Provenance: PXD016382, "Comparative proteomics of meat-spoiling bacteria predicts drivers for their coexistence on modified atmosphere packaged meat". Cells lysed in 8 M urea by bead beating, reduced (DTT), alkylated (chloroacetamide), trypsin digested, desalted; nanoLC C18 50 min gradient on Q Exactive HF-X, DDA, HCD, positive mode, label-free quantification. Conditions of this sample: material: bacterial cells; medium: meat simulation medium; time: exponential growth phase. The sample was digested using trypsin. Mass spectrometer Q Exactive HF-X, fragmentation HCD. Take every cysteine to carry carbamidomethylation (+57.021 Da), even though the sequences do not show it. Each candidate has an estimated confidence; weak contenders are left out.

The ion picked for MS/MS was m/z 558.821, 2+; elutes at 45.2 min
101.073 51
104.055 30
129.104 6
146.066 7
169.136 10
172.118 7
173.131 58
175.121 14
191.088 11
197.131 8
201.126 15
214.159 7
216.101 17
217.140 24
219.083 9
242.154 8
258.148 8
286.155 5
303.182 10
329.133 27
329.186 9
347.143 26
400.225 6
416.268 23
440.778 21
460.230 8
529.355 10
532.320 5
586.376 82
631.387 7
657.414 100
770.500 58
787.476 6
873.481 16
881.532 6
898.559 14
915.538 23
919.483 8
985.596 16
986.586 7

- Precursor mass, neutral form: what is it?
  1115.627 Da, found by subtracting 1.00728 from the m/z and multiplying the difference by 2.

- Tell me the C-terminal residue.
  R = arginine.

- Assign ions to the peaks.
  y1+ +R (175.121), y2+ +Q (303.182), y3+ +I (416.268), y4+ +I (529.355), y5+ +G (586.376), y6+ +A (657.414), y7+ +L (770.500), y8+ +Q (898.559), y9+ +S (985.596), b2+ +MS (219.083), b3+ +Q (347.143), b4+ +L (460.230), y2-NH3+ (286.155), y8-NH3+ (881.532), b3-H2O+ (329.133), a2+ (191.088), int QL-CO (214.159), int SQ (216.101), int QL (242.154), int SQL (329.186), int SQLA (400.225), imm. Q (101.073), imm. M (104.055)

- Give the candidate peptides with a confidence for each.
  MSQLAGIIQR
Assignment confidence: almost certain, 99%
Close rivals: nothing close